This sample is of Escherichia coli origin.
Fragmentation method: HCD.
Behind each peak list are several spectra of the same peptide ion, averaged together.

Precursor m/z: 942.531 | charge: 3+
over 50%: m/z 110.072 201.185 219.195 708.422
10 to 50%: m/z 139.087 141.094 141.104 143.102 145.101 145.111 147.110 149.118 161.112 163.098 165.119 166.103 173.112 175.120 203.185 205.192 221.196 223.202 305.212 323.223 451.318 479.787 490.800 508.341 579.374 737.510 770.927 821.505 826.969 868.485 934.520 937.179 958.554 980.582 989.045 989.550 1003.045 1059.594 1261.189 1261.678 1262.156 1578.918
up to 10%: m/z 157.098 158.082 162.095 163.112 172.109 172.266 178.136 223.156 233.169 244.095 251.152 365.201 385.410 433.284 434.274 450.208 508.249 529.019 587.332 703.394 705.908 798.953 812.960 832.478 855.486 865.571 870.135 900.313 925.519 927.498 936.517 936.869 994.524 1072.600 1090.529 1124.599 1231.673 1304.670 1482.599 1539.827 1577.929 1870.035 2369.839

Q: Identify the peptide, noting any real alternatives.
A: [iTRAQ8plex]-K[iTRAQ8plex]QDLTSEEITNHIEAGK[iTRAQ8plex], 0.99

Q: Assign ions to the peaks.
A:
- 451.318: y1
- 508.341: y2
- 579.374: y3
- 708.422: y4
- 821.505: y5
- 958.554: y6
- 479.787: y6(2+)
- 1072.600: y7
- 587.332: y8(2+)
- 737.510: b1
- 865.571: b2
- 433.284: b2(2+)
- 980.582: b3
- 490.800: b3(2+)
- 705.908: b7(2+)
- 1539.827: b8
- 826.969: b9(2+)
- 934.520: b11(2+)
- 1003.045: b12(2+)
- 1059.594: b13(2+)
- 868.485: b10-H2O(2+)
- 925.519: b11-H2O(2+)
- 994.524: b12-NH3(2+)
- 936.517: precursor-H2O(3+)
- 936.869: precursor-NH3(3+)
- 110.072: immonium H
- 305.212: cleaved tag